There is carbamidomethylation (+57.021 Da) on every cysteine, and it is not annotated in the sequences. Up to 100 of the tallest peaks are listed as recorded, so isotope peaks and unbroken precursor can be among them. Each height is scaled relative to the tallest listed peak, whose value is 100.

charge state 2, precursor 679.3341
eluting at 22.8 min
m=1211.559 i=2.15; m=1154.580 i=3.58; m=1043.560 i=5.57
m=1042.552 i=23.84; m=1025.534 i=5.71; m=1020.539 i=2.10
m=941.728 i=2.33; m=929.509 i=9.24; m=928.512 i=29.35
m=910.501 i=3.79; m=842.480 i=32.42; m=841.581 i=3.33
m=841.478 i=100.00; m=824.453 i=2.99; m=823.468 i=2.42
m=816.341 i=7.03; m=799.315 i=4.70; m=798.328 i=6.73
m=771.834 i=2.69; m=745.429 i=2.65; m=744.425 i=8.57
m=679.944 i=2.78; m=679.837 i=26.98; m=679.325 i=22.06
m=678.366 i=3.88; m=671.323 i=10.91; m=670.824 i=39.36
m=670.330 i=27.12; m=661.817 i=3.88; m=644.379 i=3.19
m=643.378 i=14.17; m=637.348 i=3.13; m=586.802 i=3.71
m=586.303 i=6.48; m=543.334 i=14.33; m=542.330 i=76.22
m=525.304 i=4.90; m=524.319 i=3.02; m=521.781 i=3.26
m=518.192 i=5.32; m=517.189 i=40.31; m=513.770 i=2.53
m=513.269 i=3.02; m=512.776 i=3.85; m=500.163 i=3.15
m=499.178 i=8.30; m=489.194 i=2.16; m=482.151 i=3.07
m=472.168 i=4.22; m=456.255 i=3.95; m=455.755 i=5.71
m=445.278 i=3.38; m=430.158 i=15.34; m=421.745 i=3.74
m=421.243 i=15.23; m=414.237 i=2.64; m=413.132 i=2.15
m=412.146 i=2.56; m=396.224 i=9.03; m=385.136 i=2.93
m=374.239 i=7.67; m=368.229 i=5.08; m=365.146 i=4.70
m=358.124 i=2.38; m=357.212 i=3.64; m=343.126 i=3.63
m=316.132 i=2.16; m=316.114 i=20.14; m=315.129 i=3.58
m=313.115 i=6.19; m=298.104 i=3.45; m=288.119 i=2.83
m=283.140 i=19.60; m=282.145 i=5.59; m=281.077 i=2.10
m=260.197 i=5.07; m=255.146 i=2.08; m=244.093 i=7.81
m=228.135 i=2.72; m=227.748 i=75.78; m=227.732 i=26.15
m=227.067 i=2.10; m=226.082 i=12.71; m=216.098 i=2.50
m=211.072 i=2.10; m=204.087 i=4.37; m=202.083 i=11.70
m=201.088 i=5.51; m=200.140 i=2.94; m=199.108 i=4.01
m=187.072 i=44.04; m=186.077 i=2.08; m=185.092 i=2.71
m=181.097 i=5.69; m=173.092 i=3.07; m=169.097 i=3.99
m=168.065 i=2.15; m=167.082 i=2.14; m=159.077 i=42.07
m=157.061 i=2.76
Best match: DAENSPTTPANLK
P(correct): 99%
Precursor error: +1.1 ppm | Share of listed intensity explained: 77% | Backbone bonds with an ion: 11 of 12 | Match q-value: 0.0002 | Observed mass: 1356.654 Da | Stretches of unproven order: D1-A2
Fragment assignments: y8 (841.48), y5 (542.33), b2 (187.07), a2 (159.08), b5 (517.19), precursor-NH3²⁺ (670.82), y8 isotope (842.48), y9 (928.51), precursor-H2O²⁺ (670.33), y10 (1042.55), b3 (316.11), internal PAN (283.14), b4 (430.16), y8²⁺ (421.24), y5 isotope (543.33), y6 (643.38), internal EN-H2O (226.08), internal NS (202.08), precursor-NH3²⁺ isotope (671.32), y9 isotope (929.51), internal PANL (396.22), y7 (744.43), b5-H2O (499.18), internal EN (244.09), y3 (374.24), b8 (816.34), b8-H2O (798.33), y11²⁺ (586.30), y9-H2O²⁺ (455.76), y10-NH3 (1025.53), internal PT-H2O (181.10), y10 isotope (1043.56), internal AE (201.09), b5 isotope (518.19), y2 (260.20), y5-NH3 (525.30), b8-NH3 (799.32), internal PT (199.11), internal PA (169.10), y9-H2O²⁺ isotope (456.26), y10-H2O²⁺ (512.78), y9-H2O (910.50), y8²⁺ isotope (421.75), y11²⁺ isotope (586.80), y3-NH3 (357.21), y11-NH3 (1154.58), internal AEN (315.13), b3-H2O (298.10), y4 (445.28), y10²⁺ (521.78), y6 isotope (644.38), b5-NH3 (500.16), internal AE-CO (173.09), y10-NH3²⁺ (513.27), y8-NH3 (824.45), internal NL-CO (200.14), a3 (288.12), internal NL (228.14), internal SP (185.09), y7 isotope (745.43), b4-H2O (412.15), y10-NH3²⁺ isotope (513.77), internal EN-CO (216.10), y8-H2O (823.47), a5 (489.19), b4-NH3 (413.13), b12 (1211.56), internal SP-H2O (167.08)

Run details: Protease: trypsin. For these spectra the fragmentation method was HCD.